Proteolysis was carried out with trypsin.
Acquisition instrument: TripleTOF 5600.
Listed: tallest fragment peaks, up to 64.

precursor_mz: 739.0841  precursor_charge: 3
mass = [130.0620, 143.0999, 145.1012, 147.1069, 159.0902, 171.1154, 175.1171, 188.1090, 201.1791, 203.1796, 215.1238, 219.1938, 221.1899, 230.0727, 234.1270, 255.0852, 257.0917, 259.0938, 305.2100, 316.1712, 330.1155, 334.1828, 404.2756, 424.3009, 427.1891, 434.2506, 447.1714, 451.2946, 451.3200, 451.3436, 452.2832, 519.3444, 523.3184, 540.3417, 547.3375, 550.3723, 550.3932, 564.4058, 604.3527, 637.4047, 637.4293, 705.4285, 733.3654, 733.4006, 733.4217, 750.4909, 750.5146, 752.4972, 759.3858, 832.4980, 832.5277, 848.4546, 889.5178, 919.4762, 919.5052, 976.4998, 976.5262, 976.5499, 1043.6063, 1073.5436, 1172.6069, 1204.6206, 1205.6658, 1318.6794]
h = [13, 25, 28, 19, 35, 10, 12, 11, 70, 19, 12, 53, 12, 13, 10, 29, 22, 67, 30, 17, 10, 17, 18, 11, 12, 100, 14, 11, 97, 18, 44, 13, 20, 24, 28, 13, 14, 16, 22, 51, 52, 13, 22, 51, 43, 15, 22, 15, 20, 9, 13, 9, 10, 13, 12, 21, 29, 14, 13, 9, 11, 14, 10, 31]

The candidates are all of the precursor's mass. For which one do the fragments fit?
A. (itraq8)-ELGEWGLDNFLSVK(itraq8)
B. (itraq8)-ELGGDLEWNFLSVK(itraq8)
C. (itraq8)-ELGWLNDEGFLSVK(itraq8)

A, namely (itraq8)-ELGEWGLDNFLSVK(itraq8).

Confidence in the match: firm
Ion assignments:
451.32,y1
550.39,y2
637.43,y3
750.49,y4
434.25,b1
547.34,b2
604.35,b3
733.40,b4
919.48,b5
976.50,b6
1204.62,b8
1318.68,b9
519.34,a2
159.09,imm(W)
305.21,tag ion